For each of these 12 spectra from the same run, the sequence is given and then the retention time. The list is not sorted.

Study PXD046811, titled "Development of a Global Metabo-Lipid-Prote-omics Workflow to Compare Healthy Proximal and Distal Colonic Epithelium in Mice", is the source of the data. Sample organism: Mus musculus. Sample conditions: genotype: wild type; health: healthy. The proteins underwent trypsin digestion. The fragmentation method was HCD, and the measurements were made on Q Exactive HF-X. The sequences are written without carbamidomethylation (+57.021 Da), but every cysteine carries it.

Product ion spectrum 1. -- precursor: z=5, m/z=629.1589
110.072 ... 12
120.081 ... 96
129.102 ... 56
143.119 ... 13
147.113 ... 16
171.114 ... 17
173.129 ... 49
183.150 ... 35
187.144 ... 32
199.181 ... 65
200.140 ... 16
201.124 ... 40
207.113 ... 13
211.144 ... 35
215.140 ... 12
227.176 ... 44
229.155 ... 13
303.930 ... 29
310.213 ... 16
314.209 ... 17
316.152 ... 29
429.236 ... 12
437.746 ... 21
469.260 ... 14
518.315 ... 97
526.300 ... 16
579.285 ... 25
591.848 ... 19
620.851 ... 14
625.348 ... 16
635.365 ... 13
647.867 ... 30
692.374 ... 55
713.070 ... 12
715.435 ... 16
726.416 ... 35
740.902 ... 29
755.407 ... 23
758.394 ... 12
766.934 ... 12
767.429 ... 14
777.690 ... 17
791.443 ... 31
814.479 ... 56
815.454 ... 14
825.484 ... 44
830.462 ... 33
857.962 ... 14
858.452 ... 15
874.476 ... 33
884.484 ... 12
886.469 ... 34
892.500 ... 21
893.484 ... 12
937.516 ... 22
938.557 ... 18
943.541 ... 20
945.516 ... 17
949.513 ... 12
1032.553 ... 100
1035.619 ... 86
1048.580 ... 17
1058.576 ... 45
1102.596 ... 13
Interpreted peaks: immonium H 110.07, immonium F 120.08, y1-H2O 129.10, y1 147.11, int. PLV 310.21, int. IVT 314.21, b8-H2O^2 437.75, y9^2 518.32, y4 526.30, b5 579.29, y10^2 591.85, y11^2 635.37, b6 692.37, y20^3 713.07, y6 726.42, b7 791.44, y7 825.48, b8-H2O 874.48, y16^2 884.48, b8 892.50, y9 1035.62
Peptide: QLHEAIVTLGLAKPSSNISFPLVTVHLEK (confident)
Probably mixed in: SLDLDGIIADVK, 2+, precursor 629.85. Ions: b2 201.12, b3 316.15, b4 429.24, y7 715.44, y8 830.46, y9 943.54, y10 1058.58
Elution time: 101.6 minutes

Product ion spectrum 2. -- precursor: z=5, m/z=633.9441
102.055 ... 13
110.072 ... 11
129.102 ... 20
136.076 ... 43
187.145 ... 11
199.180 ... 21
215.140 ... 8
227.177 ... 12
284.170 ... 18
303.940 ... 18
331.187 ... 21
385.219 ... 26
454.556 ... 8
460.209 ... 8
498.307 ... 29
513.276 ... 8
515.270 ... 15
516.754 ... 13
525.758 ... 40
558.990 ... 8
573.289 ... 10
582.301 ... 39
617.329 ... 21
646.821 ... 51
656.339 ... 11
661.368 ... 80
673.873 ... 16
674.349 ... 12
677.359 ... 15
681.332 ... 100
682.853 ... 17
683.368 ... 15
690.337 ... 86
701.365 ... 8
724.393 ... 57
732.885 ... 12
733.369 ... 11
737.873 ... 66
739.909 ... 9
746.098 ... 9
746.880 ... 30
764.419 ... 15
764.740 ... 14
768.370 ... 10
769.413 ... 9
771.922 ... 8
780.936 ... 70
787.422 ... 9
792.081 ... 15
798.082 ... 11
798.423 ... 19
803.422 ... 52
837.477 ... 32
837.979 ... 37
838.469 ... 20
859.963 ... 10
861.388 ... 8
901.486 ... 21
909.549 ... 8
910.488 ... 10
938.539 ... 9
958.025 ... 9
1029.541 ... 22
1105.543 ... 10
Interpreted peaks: immonium E 102.06, immonium H 110.07, y1-H2O 129.10, immonium Y 136.08, int. IT-CO 187.15, int. IL-CO 199.18, int. IT 215.14, int. IL 227.18, y2 284.17, y5^2 331.19, y3 385.22, y4 498.31, b5 513.28, b11-H2O^2 516.75, b11^2 525.76, b12-H2O^2 573.29, b12^2 582.30, y10^2 617.33, b13^2 646.82, y5 661.37, y11^2 673.87, b8-NH3 681.33, b14^2 690.34, y12^2 724.39, b15-H2O^2 737.87, b15^2 746.88, y13^2 780.94, b23^3 798.08, b23^3 M+1 798.42, b16^2 803.42, y14^2 837.48, y14^2 M+1 837.98, b17^2 859.96, b18-H2O^2 901.49, b18^2 910.49, b19-H2O^2 958.03, y9 1105.54
Peptide: RGLGEAGGHSQIESILITIKDDTIYLTHK (confident)
Elution time: 110.6 minutes

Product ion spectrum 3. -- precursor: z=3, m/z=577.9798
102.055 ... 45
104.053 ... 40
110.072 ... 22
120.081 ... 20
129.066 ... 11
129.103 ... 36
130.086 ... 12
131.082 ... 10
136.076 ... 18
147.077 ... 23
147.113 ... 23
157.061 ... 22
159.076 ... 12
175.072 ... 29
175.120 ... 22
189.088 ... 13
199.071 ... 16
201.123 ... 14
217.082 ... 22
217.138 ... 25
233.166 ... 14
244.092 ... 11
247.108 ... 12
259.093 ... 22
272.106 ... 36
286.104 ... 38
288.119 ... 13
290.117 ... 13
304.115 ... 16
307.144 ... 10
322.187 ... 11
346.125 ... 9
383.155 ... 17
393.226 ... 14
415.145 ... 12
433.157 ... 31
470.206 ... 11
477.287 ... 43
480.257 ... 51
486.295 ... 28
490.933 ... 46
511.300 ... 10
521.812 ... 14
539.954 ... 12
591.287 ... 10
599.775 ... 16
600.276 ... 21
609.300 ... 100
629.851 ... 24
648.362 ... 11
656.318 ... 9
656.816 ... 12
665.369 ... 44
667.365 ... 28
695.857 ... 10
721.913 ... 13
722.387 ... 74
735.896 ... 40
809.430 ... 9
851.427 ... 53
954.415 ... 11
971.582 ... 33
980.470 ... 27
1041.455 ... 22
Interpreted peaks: immonium E 102.06, immonium M 104.05, immonium H 110.07, y1-H2O 129.10, y1-NH3 130.09, a2 131.08, y1 147.11, b2 159.08, b3-H2O 272.11, int. ASE 288.12, b3 290.12, y8^2 486.30, y4 511.30, y9^2 521.81, y11^2 629.85, y5 648.36, y12^2 665.37, y13^2 721.91, y8 971.58
Peptide: GTMIASEAPLLHHQVK (confident)
Probably mixed in: SSEEIESAFR, 2+, precursor 577.77. Ions: b2 175.07, y1 175.12, b3 304.12, y2 322.19, y3 393.23, b4 433.16, y4 480.26, y5 609.30, y6 722.39, y7 851.43, y8 980.47
Elution time: 58.1 minutes

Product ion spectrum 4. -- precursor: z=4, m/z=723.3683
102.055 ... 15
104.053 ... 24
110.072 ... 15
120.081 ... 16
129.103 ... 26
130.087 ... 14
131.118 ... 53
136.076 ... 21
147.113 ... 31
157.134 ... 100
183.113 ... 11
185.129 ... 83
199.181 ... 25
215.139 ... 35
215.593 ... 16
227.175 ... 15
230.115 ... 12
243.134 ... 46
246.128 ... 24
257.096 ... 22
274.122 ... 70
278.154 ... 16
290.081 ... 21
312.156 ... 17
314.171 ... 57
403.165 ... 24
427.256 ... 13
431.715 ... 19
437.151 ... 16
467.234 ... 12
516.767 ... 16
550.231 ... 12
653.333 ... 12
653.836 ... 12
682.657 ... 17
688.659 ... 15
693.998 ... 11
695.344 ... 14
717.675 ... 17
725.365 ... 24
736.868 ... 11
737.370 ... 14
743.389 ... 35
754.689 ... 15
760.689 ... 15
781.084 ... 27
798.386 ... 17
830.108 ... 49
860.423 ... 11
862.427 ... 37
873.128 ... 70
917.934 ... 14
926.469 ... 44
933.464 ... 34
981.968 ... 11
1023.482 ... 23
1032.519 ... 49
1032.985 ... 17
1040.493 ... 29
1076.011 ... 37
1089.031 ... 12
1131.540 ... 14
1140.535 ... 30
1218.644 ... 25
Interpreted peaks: immonium E 102.06, immonium M 104.05, immonium H 110.07, immonium F 120.08, y1-H2O 129.10, y1-NH3 130.09, y1 147.11, int. AL-CO 157.13, int. AL 185.13, a2 246.13, b2 274.12, y2 278.15, int. CE 290.08, int. EAL 314.17, b3 403.17, y8^2 431.72, int. CEF 437.15, y9^2 467.23, y10^2 516.77, b4 550.23, y13^2 653.33, y13^2 M+1 653.84, y7 725.37, b13^2 736.87, b13^2 M+1 737.37, y22^3 743.39, y23^3 781.08, y24^3 830.11, y8 862.43, y25^3 873.13, y26^3 926.47, y9 933.46, y10 1032.52, y12 1218.64
Peptide: ICEFLGRPLGEEALSSVVAHSAFAAMK (confident)
Elution time: 106.7 minutes

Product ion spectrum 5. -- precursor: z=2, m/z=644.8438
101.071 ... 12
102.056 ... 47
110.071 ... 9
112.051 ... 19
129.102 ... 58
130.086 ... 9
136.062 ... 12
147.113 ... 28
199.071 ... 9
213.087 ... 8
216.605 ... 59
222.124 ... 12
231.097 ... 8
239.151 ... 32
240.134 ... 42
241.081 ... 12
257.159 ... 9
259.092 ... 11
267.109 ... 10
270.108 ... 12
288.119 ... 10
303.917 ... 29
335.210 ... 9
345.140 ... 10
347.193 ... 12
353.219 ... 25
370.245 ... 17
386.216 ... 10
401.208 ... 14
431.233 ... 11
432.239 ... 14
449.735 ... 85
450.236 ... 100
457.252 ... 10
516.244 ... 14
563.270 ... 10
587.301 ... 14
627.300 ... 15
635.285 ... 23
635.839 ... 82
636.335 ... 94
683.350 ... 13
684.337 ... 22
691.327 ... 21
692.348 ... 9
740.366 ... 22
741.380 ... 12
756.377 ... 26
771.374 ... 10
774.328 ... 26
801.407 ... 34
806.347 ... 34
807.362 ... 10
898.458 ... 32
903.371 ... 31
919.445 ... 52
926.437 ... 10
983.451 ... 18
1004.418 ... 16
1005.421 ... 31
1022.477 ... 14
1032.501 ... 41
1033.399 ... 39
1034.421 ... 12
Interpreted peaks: a1 101.07, immonium E 102.06, y1-H2O 129.10, y1-NH3 130.09, y1 147.11, b2-H2O 239.15, b2-NH3 240.13, b2 257.16, int. SEA-H2O 270.11, int. SEA 288.12, int. QSE 345.14, y3 347.19, b3-NH3 353.22, b3 370.25, y5 563.27, precursor-H2O^2 635.84, precursor-NH3^2 636.34, y6 691.33, y7 806.35, y8 919.45, y9 1032.50
Peptide: QKILDQSEAEK (confident)
Probably mixed in: RTEEEEEEPPDAQTAAK, 3+, precursor 643.96. Ions: b4 516.24, b6 774.33, y8 801.41, y9 898.46, b7 903.37
Elution time: 32.2 minutes

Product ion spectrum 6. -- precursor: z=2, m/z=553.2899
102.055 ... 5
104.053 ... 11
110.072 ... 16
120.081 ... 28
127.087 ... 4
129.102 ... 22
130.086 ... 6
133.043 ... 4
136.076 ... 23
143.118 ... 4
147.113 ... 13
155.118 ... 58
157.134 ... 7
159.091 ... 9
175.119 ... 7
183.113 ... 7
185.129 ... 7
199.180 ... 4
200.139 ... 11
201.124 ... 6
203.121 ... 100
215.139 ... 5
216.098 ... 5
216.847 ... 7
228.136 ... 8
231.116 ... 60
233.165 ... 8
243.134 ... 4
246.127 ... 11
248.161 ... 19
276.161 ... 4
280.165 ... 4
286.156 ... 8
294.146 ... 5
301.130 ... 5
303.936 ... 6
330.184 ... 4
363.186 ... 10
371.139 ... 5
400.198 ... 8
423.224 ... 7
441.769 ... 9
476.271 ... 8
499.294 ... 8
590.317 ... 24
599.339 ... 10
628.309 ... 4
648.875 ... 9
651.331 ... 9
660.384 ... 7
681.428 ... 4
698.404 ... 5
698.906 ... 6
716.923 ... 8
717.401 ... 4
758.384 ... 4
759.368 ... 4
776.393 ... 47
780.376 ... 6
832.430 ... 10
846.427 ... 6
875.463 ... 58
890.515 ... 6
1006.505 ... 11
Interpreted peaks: immonium M 104.05, y1-H2O 129.10, y1-NH3 130.09, y1 147.11, immonium W 159.09, int. NL-CO 200.14, a2 203.12, int. NL 228.14, b2 231.12, y2 248.16, int. VW 286.16, int. WN 301.13, b3 330.18, y3 363.19, int. VWN 400.20, y4 476.27, y5 590.32, y6-H2O 758.38, y6-NH3 759.37, y6 776.39, y7 875.46, y8 1006.51
Peptide: VMVWNLDTK (confident)
Elution time: 77.9 minutes

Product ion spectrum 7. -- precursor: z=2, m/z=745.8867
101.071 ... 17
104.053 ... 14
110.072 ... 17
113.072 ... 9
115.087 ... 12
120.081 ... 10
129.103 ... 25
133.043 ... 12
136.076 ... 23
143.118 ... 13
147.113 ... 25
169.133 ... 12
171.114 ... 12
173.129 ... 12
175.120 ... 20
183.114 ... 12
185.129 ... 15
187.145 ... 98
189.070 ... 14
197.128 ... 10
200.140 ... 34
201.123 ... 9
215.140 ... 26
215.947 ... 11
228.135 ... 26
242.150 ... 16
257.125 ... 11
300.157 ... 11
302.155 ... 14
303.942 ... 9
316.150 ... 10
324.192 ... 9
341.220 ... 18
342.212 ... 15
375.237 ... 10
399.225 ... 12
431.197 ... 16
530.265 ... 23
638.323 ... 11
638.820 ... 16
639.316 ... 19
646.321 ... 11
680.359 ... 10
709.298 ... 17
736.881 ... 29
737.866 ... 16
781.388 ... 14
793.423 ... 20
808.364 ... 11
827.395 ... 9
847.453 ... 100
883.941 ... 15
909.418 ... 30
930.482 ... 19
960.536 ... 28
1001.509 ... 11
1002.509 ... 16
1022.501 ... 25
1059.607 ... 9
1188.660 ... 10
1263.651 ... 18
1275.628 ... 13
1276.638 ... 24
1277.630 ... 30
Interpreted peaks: a1 101.07, y1-H2O 129.10, immonium C(cam) 133.04, y1 147.11, a2 200.14, b2 228.14, b3-NH3 324.19, b3 341.22, y5 709.30, precursor-H2O^2 736.88, y6 808.36, y7 909.42, y8 1022.50, y10 1263.65
Peptide: QVLQLTVCECLK (confident)
Probably mixed in: MGLEVIPVTSTTNK, 2+, precursor 745.40. Ions: b2 189.07, b3 302.16, b4 431.20, b5 530.27, y8 847.45, y9 960.54, y10 1059.61
Elution time: 81.5 minutes

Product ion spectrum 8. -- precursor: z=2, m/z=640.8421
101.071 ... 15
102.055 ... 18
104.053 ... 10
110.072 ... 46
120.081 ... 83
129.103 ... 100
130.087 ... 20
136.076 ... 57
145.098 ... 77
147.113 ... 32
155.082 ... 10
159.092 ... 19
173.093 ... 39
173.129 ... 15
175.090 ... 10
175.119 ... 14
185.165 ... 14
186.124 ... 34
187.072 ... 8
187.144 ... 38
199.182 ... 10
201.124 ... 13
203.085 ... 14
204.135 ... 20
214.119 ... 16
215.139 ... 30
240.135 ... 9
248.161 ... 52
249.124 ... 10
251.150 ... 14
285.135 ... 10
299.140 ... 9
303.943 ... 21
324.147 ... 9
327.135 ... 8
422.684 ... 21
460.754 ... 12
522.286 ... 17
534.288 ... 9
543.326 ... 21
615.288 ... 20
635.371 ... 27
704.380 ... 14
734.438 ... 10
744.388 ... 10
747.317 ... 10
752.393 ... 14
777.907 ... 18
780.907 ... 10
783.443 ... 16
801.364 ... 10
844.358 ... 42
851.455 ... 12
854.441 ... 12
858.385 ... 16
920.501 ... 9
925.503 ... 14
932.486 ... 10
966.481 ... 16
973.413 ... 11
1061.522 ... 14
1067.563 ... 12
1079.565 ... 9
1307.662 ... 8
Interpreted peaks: immonium H 110.07, immonium F 120.08, y1-H2O 129.10, y1-NH3 130.09, y1 147.11, a2 186.12, y2 204.14, b2 214.12, y8^2 460.75, y9^2 534.29, y7 783.44, y8 920.50, y9 1067.56
Peptide: NVFHAFFTIGK (confident)
Elution time: 90.8 minutes

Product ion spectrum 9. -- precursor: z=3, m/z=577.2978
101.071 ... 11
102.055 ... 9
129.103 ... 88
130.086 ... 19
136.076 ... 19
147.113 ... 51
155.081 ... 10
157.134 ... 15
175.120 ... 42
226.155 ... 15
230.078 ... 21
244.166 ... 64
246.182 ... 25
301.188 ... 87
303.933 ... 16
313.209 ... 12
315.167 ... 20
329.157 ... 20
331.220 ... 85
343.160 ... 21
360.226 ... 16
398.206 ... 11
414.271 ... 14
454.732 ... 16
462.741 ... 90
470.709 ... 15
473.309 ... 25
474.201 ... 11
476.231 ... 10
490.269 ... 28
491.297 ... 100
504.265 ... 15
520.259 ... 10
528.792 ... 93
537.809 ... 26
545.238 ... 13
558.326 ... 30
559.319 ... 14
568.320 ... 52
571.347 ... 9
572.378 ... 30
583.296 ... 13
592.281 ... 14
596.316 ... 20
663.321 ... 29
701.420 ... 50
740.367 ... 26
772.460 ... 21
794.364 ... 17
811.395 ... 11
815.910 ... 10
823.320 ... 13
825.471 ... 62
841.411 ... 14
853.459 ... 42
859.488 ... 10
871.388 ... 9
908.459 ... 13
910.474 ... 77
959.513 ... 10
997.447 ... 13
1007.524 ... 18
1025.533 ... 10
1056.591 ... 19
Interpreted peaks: immonium E 102.06, y1-H2O 129.10, y1-NH3 130.09, y1 147.11, y2 246.18, y3 360.23, b10-H2O^2 470.71, y4 473.31, y5 572.38, y6 701.42, y7 772.46, y8 859.49, b9 871.39
Peptide: KSPSENGGNSAEVLNVK (confident)
Elution time: 43.7 minutes

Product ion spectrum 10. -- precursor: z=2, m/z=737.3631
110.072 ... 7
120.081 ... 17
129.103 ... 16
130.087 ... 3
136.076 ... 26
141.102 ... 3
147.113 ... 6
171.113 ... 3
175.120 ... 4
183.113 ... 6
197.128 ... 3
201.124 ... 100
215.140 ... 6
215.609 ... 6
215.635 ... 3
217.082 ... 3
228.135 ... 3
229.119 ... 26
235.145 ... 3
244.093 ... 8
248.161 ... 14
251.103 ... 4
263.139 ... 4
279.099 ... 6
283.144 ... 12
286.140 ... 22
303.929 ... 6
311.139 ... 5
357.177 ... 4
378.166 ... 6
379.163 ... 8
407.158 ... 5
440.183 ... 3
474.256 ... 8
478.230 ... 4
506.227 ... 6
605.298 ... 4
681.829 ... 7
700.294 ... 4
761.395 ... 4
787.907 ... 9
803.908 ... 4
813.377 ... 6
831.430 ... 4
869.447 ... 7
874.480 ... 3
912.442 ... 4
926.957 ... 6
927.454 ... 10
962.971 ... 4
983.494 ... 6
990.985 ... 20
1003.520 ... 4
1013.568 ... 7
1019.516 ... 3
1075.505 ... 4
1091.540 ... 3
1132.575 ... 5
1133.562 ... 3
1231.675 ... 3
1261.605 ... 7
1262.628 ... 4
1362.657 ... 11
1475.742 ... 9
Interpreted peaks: immonium Y 136.08, y1 175.12, b2-H2O 183.11, b2 201.12, y5 700.29, y6 813.38, y7 912.44, y8 1075.51
Peptide: LSPTYVLYMACR (confident)
Probably mixed in: DLGADYVLTEEELRMPETK, 3+, precursor 737.03. Ions: y1 147.11, b2 229.12, y2 248.16, b3 286.14, b4 357.18, y4 474.26, y5 605.30, y6 761.40, y7 874.48, y8 1003.52, y9 1132.58, y10 1261.61, y11 1362.66, y12 1475.74
Elution time: 92.9 minutes

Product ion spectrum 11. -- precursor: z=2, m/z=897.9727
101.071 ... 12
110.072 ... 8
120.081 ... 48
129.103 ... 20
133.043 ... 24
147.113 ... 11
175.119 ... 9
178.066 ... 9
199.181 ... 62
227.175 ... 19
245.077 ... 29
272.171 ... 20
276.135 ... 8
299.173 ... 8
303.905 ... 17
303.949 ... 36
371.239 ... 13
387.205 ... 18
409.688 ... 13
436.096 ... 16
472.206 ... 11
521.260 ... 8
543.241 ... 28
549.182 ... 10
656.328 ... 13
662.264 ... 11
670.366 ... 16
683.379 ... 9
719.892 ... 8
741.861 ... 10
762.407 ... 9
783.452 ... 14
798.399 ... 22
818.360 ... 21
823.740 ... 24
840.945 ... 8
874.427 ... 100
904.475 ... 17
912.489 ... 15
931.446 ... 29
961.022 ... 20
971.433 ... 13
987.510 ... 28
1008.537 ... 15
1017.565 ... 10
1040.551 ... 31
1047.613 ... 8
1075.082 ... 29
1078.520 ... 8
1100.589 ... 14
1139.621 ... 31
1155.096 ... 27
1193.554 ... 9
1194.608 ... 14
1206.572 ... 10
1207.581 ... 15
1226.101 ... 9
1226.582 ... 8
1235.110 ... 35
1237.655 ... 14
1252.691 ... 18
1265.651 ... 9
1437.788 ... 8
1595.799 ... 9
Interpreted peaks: immonium Q 101.07, immonium F 120.08, y1-H2O 129.10, y1 147.11, b2 245.08, int. INA 299.17, b4 472.21, b5 543.24, b6 656.33, y5 670.37, y6 783.45, y7 912.49, y8 1040.55, y9 1139.62, y10 1252.69, y12 1437.79
Peptide: DEINALVQELGFYRK (confident)
Elution time: 108.1 minutes

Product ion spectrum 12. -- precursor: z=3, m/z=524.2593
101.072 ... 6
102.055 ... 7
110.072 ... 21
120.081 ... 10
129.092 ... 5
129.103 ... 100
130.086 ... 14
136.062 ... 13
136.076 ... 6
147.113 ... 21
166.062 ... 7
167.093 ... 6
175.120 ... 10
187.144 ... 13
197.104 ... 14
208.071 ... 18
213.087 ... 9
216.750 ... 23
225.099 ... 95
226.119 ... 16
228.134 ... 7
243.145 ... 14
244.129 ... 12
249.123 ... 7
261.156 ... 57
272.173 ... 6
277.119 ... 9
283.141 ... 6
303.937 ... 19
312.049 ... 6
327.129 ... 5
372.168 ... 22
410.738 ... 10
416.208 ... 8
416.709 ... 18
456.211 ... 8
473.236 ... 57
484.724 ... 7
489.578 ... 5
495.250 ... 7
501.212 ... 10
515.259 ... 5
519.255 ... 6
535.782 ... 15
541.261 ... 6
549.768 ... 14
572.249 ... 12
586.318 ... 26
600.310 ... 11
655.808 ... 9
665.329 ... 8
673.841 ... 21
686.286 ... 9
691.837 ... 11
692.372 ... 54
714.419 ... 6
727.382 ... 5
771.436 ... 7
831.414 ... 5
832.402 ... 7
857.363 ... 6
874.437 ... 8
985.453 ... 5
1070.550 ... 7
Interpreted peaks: immonium E 102.06, immonium H 110.07, immonium F 120.08, y1-H2O 129.10, y1-NH3 130.09, y1 147.11, a2 197.10, int. PD 213.09, b2 225.10, y2-H2O 243.15, y2-NH3 244.13, int. FE-CO 249.12, y2 261.16, int. FE 277.12, int. PDN 327.13, b3 372.17, y4-NH3 456.21, y4 473.24, b9-NH3^2 484.72, y13^3 495.25, b4 501.21, y10^2 535.78, b10-NH3^2 541.26, b10^2 549.77, b5 572.25, y5 586.32, y11^2 600.31, b12^2 655.81, y12-NH3^2 665.33, y12^2 673.84, b6 686.29, y6 714.42, y7 771.44, b8 857.36, b9 985.45, y10 1070.55
Peptide: SHFEANNGKLPDNK (confident)
Elution time: 31.5 minutes